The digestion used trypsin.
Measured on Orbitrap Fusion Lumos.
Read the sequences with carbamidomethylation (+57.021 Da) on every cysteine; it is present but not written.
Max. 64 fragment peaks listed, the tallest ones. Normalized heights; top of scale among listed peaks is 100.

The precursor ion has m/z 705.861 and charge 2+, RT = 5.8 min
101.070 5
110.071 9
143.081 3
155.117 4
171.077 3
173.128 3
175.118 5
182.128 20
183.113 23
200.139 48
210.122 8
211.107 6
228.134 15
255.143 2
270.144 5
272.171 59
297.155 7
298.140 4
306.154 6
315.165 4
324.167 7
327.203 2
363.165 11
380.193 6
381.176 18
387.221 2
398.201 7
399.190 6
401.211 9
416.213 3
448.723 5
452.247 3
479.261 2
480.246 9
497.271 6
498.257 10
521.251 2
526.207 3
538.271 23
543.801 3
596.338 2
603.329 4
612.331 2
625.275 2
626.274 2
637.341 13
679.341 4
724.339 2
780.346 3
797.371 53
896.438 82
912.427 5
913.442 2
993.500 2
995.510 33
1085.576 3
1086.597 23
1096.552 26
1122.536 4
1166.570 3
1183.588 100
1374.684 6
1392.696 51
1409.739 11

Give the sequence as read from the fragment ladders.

A neutral mass of 1409.707 Da follows from the precursor at m/z 705.861 with charge 2+.

From a start of water plus a proton (19.018), the y ions read from the C-terminal end:
y1 175.118: +156.100 = R
y2 272.171: +97.053 = P
y3 401.211: +129.040 = E
y4 538.271: +137.060 = H
y5 637.341: +99.070 = V
y6 797.371: +160.030 = C(+57.02)
y7 896.438: +99.067 = V
y8 995.510: +99.072 = V
y9 1096.552: +101.042 = T
y10 1183.588: +87.036 = S
Beyond the last y ion, up to the whole peptide (MH+): 227.13 = a gap, perhaps A + R, or L/I + N, or Q + V

The b-ion series, read from the N-terminus, with a start of 1.007 (one proton):
b2 228.134: +227.127 = a gap, perhaps A + R, or L/I + N, or Q + V
b3 315.165: +87.031 = S
b4 416.213: +101.048 = T

So far the sequence reads [227.127 Da]STVVCVHEPR, with masses in place of the unread parts.

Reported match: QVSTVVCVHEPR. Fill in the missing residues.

- QV: calculated 227.127, observed 227.127
Peptide mass: 1409.709 Da (calculated).

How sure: confident, 99%
Interpreted peaks: 175.118 = y1+; 272.171 = y2+; 401.211 = y3+; 538.271 = y4+; 637.341 = y5+; 797.371 = y6+; 399.190 = y6++; 896.438 = y7+; 448.723 = y7++; 995.510 = y8+; 498.257 = y8++; 1096.552 = y9+; 1183.588 = y10+; 228.134 = b2+; 315.165 = b3+; 416.213 = b4+; 255.143 = y2-NH3+; 780.346 = y6-NH3+; 1166.570 = y10-NH3+; 210.122 = b2-H2O+; 211.107 = b2-NH3+; 297.155 = b3-H2O+; 298.140 = b3-NH3+; 398.201 = b4-H2O+; 497.271 = b5-H2O+; 596.338 = b6-H2O+; 101.070 = a1+; 200.139 = a2+; 387.221 = int VSTV; 526.207 = int CVHE; 110.071 = imm(H)